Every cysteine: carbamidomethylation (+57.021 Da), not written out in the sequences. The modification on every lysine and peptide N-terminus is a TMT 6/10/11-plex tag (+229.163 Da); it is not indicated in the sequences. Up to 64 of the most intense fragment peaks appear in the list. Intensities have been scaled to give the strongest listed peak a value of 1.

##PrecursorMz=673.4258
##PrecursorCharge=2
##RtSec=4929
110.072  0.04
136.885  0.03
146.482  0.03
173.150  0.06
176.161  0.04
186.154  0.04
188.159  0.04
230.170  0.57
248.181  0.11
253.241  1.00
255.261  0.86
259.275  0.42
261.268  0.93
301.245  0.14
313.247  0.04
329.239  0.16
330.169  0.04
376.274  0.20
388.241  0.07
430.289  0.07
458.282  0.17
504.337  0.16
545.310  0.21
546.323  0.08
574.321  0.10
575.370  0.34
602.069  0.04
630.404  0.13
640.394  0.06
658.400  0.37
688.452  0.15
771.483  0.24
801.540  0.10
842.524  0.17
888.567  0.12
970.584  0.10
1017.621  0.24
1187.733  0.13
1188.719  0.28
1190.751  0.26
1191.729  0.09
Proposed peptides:
1. VESLIAQK (0.99)
Mods: only the fixed ones
Theoretical neutral mass: 1344.8382 Da
Precursor error: -0.9 ppm
Explained intensity: 44%
Bond coverage: 7 of 7
From protein: Laminin subunit beta-1 (Lamb1, P02469)
Position in protein: 1701-1708
Species: Mus musculus
Neutral mass: 1344.837 Da
Labelled peaks: y1 +K = 376.274, y2 +Q = 504.337, y3 +A = 575.370, y4 +I = 688.452, y5 +L = 801.540, y6 +S = 888.567, y7 +E = 1017.621, b1 +V = 329.239, b2 +E = 458.282, b3 +S = 545.310, b4 +L = 658.400, b5 +I = 771.483, b6 +A = 842.524, b7 +Q = 970.584, b4-H2O = 640.394, a1 = 301.245, a2 = 430.289, a4 = 630.404, int(ESL) = 330.169, cleaved tag = 230.170

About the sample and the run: Origin (species): Mus musculus. Enzymatic digestion was performed using trypsin. Source instrument: Orbitrap Exploris 480.